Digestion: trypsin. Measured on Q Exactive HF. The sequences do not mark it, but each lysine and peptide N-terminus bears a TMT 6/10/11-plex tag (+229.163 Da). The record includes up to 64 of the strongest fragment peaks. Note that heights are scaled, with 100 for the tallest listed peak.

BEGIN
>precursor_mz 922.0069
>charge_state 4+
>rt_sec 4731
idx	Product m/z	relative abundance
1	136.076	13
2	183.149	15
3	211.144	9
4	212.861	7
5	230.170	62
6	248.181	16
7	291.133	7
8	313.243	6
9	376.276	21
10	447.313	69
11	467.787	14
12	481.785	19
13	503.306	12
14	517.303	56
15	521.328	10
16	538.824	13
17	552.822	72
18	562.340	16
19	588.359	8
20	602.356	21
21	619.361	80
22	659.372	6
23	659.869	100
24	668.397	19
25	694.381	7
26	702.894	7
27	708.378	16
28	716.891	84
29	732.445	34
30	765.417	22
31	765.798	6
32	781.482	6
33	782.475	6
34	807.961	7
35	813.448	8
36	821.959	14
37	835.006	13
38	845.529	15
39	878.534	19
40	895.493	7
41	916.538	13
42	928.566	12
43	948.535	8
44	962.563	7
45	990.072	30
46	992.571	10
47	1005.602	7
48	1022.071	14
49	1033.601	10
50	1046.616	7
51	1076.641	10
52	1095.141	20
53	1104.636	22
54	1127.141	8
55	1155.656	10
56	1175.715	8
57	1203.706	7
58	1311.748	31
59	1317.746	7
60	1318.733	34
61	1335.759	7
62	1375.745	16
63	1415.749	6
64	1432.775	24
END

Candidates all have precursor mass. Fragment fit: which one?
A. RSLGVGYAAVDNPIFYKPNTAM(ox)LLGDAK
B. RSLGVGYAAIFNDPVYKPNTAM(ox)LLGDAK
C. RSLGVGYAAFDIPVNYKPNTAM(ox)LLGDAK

A. In terms of matched b and y ions, the counts are 27 for A, 19 for B and 18 for C.

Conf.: confident, 99%
Peak assignments:
  136.08 imm Y
  183.15 int PI-CO
  211.14 int PI
  230.17 cleaved tag
  376.28 y(1)
  447.31 y(2)
  481.79 b(7)++
  517.30 b(8)++
  521.33 int YK
  552.82 b(9)++
  562.34 y(3)
  602.36 b(10)++
  619.36 y(4)
  659.87 b(11)++
  668.40 int FYK
  708.38 b(12)-NH3++
  716.89 b(12)++
  732.45 y(5)
  765.42 b(13)++
  781.48 b(6)-H2O
  782.48 b(6)-NH3
  813.45 b(14)-NH3++
  821.96 b(14)++
  845.53 y(6)
  878.53 int PIFYK
  895.49 b(15)++
  916.54 y(13)-CH4SO++
  928.57 y(7)-CH4SO
  948.54 y(13)++
  962.56 b(7)
  990.07 y(14)-CH4SO++
  992.57 y(7)
  1005.60 a(8)
  1022.07 y(14)++
  1033.60 b(8)
  1076.64 a(9)
  1095.14 y(16)-CH4SO++
  1104.64 b(9)
  1127.14 y(16)++
  1155.66 b(17)++
  1175.72 a(10)
  1203.71 b(10)
  1311.75 y(11)-CH4SO
  1318.73 b(11)
  1375.75 y(11)
  1415.75 b(12)-NH3
  1432.78 b(12)